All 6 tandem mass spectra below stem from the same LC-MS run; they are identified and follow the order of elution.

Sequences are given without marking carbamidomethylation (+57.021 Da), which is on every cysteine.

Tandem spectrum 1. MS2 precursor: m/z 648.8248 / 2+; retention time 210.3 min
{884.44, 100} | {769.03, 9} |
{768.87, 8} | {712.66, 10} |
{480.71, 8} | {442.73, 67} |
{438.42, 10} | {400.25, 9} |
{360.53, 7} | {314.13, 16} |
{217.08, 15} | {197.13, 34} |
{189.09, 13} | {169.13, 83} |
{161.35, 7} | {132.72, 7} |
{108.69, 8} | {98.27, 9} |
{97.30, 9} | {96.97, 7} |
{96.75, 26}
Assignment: SEPVPASNDGPVK
How sure: 0.90
Protein match: Protein disulfide-isomerase (TRIADDRAFT_63251, B3RSE4)
Peak assignments: 169.13 (internal PV-CO); 189.09 (a2); 197.13 (internal PV); 217.08 (b2); 314.13 (b3); 400.25 (y4); 442.73 (y9(2+)); 884.44 (y9)

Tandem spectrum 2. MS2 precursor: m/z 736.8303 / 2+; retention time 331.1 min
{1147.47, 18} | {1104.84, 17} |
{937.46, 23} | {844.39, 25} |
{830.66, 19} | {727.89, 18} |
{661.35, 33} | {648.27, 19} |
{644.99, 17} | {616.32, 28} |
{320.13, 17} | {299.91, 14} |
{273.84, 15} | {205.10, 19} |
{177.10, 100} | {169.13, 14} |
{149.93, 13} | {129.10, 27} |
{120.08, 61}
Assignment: GFDSEFENGLTEK
How sure: 0.90
Peak assignments: 120.08 (F immonium); 129.10 (y1-H2O); 177.10 (a2); 205.10 (b2); 320.13 (b3); 661.35 (y6); 937.46 (y8)

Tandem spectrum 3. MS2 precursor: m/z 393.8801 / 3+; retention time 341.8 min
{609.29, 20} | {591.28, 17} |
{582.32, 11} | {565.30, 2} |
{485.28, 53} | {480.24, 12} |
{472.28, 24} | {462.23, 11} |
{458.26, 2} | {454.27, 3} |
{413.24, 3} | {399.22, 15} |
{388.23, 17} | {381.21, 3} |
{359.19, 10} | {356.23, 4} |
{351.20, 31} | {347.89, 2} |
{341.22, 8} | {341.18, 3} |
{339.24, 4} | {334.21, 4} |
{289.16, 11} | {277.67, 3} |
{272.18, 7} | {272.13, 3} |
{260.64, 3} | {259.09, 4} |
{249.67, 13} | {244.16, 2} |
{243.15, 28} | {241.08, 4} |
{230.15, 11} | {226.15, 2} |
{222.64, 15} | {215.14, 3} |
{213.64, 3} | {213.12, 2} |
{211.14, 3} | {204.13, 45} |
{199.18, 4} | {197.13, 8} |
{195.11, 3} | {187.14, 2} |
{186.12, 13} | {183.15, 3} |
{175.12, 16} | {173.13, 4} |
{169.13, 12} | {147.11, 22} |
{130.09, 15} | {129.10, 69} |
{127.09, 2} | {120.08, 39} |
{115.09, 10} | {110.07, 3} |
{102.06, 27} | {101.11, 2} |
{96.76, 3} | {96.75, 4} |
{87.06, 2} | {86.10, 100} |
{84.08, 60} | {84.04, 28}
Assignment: TKEIVEEFGK
How sure: 0.99
Protein match: Choline/carnitine acyltransferase domain-containing protein (TRIADDRAFT_21352, B3RPE6)
Peak assignments: 84.04 (E-H2O immonium); 84.08 (K-NH3 immonium); 86.10 (L/I immonium); 101.11 (K immonium); 102.06 (E immonium); 120.08 (F immonium); 129.10 (y1-H2O); 130.09 (y1-NH3); 147.11 (y1); 186.12 (y2-H2O); 204.13 (y2); 213.12 (b2-NH3); 230.15 (b2); 241.08 (internal EE-H2O); 259.09 (internal EE); 341.18 (b3-H2O); 351.20 (y3); 359.19 (b3); 454.27 (b4-H2O); 462.23 (y4-H2O); 472.28 (b4); 480.24 (y4); 591.28 (y5-H2O); 609.29 (y5)

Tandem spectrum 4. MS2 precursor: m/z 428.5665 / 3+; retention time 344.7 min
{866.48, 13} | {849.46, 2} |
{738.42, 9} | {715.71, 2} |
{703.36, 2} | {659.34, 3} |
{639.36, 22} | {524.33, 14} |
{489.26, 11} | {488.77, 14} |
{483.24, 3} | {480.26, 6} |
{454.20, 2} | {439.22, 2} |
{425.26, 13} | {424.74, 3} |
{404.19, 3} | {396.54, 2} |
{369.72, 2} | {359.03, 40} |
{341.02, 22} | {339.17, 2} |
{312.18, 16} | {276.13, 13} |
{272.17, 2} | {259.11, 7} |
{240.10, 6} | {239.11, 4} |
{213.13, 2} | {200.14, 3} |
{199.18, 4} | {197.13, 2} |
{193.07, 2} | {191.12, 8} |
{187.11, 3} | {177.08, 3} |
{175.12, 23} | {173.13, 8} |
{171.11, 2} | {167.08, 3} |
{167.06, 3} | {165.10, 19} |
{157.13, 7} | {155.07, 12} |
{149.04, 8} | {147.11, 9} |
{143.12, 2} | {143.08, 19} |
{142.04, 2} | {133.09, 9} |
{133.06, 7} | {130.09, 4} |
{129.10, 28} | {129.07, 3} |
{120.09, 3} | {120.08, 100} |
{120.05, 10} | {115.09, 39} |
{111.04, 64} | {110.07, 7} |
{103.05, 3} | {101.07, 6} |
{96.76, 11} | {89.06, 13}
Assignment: AAFQQVDVIHR
How sure: 0.99
Protein match: Dipeptidase (TRIADDRAFT_63860, B3RVF6)
Peak assignments: 101.07 (Q immonium); 110.07 (H immonium); 115.09 (a2); 120.08 (F immonium); 143.08 (b2); 175.12 (y1); 213.13 (y3(2+)); 276.13 (internal FQ); 312.18 (y2); 369.72 (y6(2+)); 404.19 (internal FQQ); 424.74 (y7-H2O(2+)); 425.26 (y3); 488.77 (y8-H2O(2+)); 489.26 (y8-NH3(2+)); 524.33 (y4); 639.36 (y5); 738.42 (y6); 849.46 (y7-NH3); 866.48 (y7)

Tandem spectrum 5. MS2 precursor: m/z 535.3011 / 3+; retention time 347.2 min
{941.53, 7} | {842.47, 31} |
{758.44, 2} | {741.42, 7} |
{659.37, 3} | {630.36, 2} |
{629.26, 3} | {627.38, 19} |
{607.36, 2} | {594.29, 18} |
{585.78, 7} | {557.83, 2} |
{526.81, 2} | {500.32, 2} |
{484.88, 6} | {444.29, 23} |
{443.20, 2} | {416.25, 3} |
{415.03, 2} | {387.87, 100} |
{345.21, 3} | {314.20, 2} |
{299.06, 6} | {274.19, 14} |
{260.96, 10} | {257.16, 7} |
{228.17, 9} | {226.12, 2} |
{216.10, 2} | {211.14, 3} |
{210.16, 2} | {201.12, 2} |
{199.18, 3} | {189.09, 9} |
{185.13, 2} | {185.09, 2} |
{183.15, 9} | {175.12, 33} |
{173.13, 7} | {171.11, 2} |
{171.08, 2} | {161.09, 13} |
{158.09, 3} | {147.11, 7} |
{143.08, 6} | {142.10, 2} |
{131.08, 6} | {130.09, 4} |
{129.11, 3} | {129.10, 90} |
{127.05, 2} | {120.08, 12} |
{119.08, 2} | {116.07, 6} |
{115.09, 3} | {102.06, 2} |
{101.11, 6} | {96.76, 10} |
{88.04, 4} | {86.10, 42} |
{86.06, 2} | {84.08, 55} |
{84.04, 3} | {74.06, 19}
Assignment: TSTTVDKLVDKAPTK
How sure: 0.99
Protein match: Probable glycerol kinase (TRIADDRAFT_20207, B3RIG4)
Peak assignments: 74.06 (y1(2+)); 84.08 (K-NH3 immonium); 86.10 (L/I immonium); 88.04 (D immonium); 101.11 (K immonium); 116.07 (y2-NH3(2+)); 129.10 (y1-H2O); 130.09 (y1-NH3); 147.11 (y1); 161.09 (a2); 171.08 (b2-H2O); 189.09 (b2); 345.21 (y3); 416.25 (y4); 500.32 (y9(2+)); 557.83 (y10(2+)); 607.36 (y11(2+)); 630.36 (b12(2+)); 659.37 (y6); 741.42 (y7-NH3); 758.44 (y7)

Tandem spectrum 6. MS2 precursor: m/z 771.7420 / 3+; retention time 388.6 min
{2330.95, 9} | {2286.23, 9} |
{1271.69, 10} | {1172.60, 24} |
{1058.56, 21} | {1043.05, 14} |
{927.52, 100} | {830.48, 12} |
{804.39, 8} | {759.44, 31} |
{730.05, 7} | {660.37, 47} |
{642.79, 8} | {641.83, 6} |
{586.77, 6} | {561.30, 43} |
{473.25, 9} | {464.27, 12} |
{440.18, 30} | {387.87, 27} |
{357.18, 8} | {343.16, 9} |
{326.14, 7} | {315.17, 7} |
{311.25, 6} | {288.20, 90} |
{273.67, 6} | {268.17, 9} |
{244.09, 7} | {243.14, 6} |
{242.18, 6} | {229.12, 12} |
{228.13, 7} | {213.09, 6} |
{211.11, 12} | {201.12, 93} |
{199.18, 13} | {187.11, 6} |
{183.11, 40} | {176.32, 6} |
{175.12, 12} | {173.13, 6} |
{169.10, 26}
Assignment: EVDGGLETIKVNMPAVVSADLR
How sure: 0.99
Protein match: Electron transfer flavoprotein subunit beta (TRIADDRAFT_37485, B3RU85)
Peak assignments: 169.10 (internal PA); 175.12 (y1); 187.11 (internal VS); 201.12 (a2); 211.11 (b2-H2O); 228.13 (internal GGL); 229.12 (b2); 243.14 (internal LE); 268.17 (internal PAV); 288.20 (y2); 326.14 (b3-H2O); 343.16 (internal DGGL); 357.18 (internal GGLE); 440.18 (b5-H2O); 464.27 (y9(2+)); 473.25 (internal KVNM); 561.30 (y5); 660.37 (y6); 759.44 (y7); 830.48 (y8); 927.52 (y9); 1043.05 (y20(2+)); 1058.56 (y10); 1172.60 (y11); 1271.69 (y12)

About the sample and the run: Organism(s): Trichoplax sp. H2. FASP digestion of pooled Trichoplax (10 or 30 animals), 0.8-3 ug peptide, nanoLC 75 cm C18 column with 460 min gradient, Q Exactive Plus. Digestion enzyme: trypsin. Peptide fragmentation: HCD.